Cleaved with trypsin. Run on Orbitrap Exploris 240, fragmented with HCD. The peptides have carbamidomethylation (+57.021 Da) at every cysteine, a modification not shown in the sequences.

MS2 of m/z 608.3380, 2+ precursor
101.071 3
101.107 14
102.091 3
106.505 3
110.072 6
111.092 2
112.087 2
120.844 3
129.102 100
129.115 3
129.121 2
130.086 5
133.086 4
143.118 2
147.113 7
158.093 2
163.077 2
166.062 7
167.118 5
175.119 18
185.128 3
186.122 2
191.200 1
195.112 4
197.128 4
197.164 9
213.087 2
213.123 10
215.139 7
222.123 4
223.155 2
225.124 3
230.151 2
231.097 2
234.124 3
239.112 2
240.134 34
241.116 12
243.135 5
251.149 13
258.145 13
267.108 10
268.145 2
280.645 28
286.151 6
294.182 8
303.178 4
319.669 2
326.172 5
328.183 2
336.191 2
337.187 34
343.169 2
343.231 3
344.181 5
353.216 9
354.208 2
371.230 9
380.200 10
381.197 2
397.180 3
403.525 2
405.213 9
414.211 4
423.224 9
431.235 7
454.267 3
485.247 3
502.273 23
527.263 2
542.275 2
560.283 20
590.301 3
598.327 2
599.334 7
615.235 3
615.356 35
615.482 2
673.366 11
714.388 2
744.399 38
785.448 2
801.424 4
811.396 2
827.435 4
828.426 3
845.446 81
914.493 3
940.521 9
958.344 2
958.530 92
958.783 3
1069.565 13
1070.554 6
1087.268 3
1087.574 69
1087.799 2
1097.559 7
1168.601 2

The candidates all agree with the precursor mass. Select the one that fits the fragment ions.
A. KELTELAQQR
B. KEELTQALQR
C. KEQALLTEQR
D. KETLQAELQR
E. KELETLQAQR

Answer A: KELTELAQQR. The b and y ion matches total 12 for A, 6 for B, 5 for C, 7 for D and 10 for E.

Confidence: 0.99
Peak assignments: y8 at 958.53; y7 at 845.45; y9 at 1087.57; y6 at 744.40; y5 at 615.36; b2-H2O at 240.13; y4 at 502.27; y1 at 175.12; a1 at 101.11; b2 at 258.15; y9-H2O at 1069.57; b2-NH3 at 241.12; b3-H2O at 353.22; b3 at 371.23; y8-H2O at 940.52; y7(2+) at 423.22; y3 at 431.24; precursor-H2O(2+) at 599.33; internal LT at 215.14; y2-NH3 at 286.15; y9-NH3 at 1070.55; internal ELT at 344.18; internal ELT-H2O at 326.17; internal EL at 243.14; y2 at 303.18; y7-H2O at 827.44; internal LT-H2O at 197.13; y3-NH3 at 414.21; a3 at 343.23; y7-NH3 at 828.43; b4-H2O at 454.27; internal LA at 185.13; y4-NH3 at 485.25; immonium R at 129.12; immonium Q at 101.07; internal EL-H2O at 225.12; internal TE at 231.10; y1-NH3 at 158.09; y5-NH3 at 598.33; a2 at 230.15; immonium R-NH3 at 112.09; internal TE-H2O at 213.09